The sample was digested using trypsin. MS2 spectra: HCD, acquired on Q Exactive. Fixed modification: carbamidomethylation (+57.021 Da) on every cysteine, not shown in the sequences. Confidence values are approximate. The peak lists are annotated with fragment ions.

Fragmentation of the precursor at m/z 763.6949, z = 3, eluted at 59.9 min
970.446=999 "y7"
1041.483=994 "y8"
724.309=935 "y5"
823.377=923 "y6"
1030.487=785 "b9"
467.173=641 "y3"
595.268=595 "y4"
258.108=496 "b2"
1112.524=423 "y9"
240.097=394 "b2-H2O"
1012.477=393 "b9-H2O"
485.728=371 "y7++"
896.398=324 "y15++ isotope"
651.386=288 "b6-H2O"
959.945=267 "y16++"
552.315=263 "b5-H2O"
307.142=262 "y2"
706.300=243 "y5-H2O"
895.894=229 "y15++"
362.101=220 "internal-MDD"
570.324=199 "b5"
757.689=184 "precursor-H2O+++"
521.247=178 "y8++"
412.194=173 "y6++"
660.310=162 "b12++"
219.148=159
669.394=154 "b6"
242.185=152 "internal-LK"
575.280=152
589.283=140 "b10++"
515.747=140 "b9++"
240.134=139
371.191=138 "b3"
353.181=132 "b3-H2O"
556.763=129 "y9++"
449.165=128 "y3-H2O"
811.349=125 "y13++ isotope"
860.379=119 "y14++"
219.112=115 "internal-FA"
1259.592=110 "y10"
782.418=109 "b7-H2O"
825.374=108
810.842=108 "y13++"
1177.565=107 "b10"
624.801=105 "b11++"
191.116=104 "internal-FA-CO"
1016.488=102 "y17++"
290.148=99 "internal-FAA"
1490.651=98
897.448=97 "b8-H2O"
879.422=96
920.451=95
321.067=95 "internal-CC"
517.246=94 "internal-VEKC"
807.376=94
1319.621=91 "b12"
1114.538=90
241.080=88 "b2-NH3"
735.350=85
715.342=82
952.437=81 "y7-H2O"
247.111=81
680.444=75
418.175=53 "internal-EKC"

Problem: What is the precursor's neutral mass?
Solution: Multiplying (m/z − 1.00728) by 3 gives a neutral mass of 2288.063 Da.

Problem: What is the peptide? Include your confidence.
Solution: EQLKAVMDDFAAFVEKCCK, high, 99%

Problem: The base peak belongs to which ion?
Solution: The signal at m/z 970.446 corresponds to y7, namely the last 7 residues (FVEKCCK), charge 1+.